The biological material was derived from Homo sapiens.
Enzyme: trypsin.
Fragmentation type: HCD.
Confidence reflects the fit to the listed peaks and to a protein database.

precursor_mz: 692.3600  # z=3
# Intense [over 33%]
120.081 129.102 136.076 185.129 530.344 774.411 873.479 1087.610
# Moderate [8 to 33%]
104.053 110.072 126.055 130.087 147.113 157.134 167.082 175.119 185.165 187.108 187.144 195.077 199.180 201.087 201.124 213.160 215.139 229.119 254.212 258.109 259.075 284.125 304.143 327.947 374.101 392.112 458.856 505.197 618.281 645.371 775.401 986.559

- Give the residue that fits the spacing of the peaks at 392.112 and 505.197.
  The observed gap, 113.085, agrees with the residue mass of leucine or isoleucine (L/I), 113.084.

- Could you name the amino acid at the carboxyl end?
  Arginine (R).

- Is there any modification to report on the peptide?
  Yes, it carries acetylation on the N-terminus and oxidation on M1.

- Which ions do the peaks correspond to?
  y1 +R 175.12, y4 +INK 530.34, y5 +D 645.37, y6 +E 774.41, y7 +V 873.48, y8 +I 986.56, y9 +T 1087.61, b3 +(ac)-M(ox)SD 392.11, b4 +I 505.20, b5 +L 618.28, b2-H2O 259.08, b3-H2O 374.10, internal AEG 258.11, immonium M 104.05

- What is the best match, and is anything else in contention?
  1. (ac)-M(ox)SDILAEGITIVEDINKR, 0.99

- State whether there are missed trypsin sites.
  Missed cleavages: 1; C-terminal to K17.

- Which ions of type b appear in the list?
  b3, b4 and b5.

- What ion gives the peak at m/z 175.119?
  At m/z 175.119: y1, corresponding to the last residue (R), charge 1+.

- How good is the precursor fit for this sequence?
  The mass error is -1.7 ppm, as the calculated m/z is 692.3612.